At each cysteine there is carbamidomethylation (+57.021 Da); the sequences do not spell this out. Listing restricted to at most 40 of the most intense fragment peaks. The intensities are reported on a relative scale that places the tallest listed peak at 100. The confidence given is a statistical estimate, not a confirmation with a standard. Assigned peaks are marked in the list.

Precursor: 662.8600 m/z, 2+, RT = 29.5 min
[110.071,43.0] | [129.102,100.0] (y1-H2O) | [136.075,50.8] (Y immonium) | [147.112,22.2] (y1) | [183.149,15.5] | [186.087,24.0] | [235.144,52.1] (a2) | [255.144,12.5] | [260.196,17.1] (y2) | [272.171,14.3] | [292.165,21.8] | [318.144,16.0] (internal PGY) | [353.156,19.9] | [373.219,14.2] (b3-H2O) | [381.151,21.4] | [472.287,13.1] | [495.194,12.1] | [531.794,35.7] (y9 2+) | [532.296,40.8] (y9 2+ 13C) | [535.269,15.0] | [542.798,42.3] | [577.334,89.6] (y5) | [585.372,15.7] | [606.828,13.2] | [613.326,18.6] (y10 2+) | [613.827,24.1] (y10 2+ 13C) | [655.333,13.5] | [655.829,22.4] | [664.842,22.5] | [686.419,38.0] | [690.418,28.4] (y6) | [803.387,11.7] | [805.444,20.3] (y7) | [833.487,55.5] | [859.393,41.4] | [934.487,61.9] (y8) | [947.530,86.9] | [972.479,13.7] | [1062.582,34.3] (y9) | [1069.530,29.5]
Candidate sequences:
* VYKEDIPGYLK 99%
Modifications: none | Bond coverage: 8 of 10 | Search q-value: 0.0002 | Observed mass: 1323.705 Da | Cleavage: one end was not made by the enzyme | Order not shown by the fragments: P7-Y9

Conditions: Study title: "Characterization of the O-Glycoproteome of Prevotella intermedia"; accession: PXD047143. The sample was sourced from Prevotella intermedia ATCC 25611 = DSM 20706. Sample details: strain: ATCC 25611. For digestion, trypsin was used. Which instrument? Orbitrap Fusion Lumos.